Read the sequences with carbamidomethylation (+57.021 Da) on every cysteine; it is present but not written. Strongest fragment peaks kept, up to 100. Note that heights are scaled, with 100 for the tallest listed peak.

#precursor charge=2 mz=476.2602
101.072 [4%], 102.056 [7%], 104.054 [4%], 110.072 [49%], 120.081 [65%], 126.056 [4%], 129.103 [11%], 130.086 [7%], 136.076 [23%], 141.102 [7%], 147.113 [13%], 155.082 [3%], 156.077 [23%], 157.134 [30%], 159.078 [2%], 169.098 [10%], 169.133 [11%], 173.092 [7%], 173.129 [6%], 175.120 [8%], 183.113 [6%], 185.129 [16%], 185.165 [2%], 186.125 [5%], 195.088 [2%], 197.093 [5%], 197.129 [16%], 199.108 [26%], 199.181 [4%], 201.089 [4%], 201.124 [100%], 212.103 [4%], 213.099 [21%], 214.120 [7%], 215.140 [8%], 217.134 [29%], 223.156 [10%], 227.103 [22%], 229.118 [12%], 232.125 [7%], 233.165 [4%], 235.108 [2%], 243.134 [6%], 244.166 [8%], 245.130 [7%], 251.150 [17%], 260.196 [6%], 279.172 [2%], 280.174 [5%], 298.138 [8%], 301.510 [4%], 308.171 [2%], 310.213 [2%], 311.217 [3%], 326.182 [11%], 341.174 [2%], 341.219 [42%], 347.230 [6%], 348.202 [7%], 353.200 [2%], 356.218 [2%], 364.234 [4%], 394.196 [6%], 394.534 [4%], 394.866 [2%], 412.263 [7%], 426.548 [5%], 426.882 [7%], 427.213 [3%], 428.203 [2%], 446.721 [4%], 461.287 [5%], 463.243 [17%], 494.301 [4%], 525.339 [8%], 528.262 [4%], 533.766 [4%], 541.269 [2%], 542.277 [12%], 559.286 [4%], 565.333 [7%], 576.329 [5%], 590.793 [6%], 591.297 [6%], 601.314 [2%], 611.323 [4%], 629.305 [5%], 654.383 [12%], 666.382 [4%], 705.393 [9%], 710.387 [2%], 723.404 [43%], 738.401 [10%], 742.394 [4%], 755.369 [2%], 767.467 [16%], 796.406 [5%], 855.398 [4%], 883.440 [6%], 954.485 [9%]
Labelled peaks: 120.081 (immonium F), 129.103 (y1-H2O), 130.086 (y1-NH3), 147.113 (y1), 201.124 (a2), 229.118 (b2), 260.196 (y2), 347.230 (y3), 353.200 (y7-H2O++), 494.301 (y4), 565.333 (y5), 666.382 (y6), 705.393 (y7-H2O), 723.404 (y7)
Ranked matches:
* DLGTAFSLK, 0.98
PTMs: none; Calculated mass: 950.5073 Da; Precursor error: -1.5 ppm; Bonds covered: 7 of 8; Specificity: one end was not made by the enzyme

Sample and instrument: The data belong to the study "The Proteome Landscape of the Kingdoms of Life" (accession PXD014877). Sample conditions: organism: Gallus gallus; fraction: high-pH fraction 7. Protease used: trypsin. Fragmentation was carried out by HCD, with Q Exactive as the instrument.